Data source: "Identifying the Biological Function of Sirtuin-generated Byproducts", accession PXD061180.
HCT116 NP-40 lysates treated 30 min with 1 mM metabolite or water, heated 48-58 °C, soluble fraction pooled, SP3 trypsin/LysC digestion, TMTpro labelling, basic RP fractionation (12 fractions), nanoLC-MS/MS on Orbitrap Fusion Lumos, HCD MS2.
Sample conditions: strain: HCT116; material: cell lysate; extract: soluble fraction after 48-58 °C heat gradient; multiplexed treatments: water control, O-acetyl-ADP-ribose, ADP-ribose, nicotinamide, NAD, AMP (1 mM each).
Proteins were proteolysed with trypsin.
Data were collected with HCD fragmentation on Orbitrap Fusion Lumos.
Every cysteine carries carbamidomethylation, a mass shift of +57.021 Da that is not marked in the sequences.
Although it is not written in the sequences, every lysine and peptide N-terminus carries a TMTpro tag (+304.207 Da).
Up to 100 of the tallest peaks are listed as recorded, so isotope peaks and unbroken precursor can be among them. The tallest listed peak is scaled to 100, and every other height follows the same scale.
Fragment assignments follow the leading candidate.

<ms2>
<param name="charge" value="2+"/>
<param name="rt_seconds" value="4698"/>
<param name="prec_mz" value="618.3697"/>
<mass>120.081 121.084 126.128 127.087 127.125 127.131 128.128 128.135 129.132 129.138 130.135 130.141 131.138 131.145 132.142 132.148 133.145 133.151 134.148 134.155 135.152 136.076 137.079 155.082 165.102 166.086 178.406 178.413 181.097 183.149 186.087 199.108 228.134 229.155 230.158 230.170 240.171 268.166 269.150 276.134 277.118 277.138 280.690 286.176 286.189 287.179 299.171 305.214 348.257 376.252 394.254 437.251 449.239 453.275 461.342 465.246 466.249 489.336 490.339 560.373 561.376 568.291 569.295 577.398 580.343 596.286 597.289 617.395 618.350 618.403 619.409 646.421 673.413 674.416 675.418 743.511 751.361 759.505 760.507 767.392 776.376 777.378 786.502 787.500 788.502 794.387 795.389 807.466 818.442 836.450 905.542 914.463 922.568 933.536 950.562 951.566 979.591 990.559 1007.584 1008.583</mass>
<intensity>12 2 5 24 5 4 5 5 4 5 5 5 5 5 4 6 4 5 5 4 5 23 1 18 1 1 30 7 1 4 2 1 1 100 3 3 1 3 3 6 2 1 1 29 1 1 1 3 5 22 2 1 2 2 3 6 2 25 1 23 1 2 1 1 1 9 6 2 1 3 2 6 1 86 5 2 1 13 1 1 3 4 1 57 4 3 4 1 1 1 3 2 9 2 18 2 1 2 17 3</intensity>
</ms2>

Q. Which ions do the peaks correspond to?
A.
229.155 → y_2
286.176 → y_3
449.239 → y_4
376.252 → b_1
489.336 → b_2
560.373 → b_3
674.416 → b_4
787.500 → b_5
950.562 → b_6
1007.584 → b_7
268.166 → y_3-H2O
933.536 → b_6-NH3
990.559 → b_7-NH3
348.257 → a_1
461.342 → a_2
646.421 → a_4
759.505 → a_5
922.568 → a_6
979.591 → a_7
127.087 → GP-CO internal
155.082 → GP internal
186.087 → AN internal
228.134 → NL internal
299.171 → IAN internal
136.076 → Imm-Y
305.214 → cleaved tag
126.128 → reporter
127.125 → reporter
127.131 → reporter
128.128 → reporter
128.135 → reporter
129.132 → reporter
129.138 → reporter
130.135 → reporter
130.141 → reporter
131.138 → reporter
131.145 → reporter
132.142 → reporter
132.148 → reporter
133.145 → reporter
133.151 → reporter
134.148 → reporter
134.155 → reporter
135.152 → reporter
137.079 → Imm-Y M+1
230.158 → y_2 M+1
287.179 → y_3 M+1
490.339 → b_2 M+1
561.376 → b_3 M+1
675.418 → b_4 M+1
760.507 → a_5 M+1
788.502 → b_5 M+1
951.566 → b_6 M+1
1008.583 → b_7 M+1

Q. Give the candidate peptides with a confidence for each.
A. AIANLYGPL
Confidence: firm

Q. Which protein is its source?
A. Ran GTPase-activating protein 1 (RANGAP1, P46060), residues 531 to 539.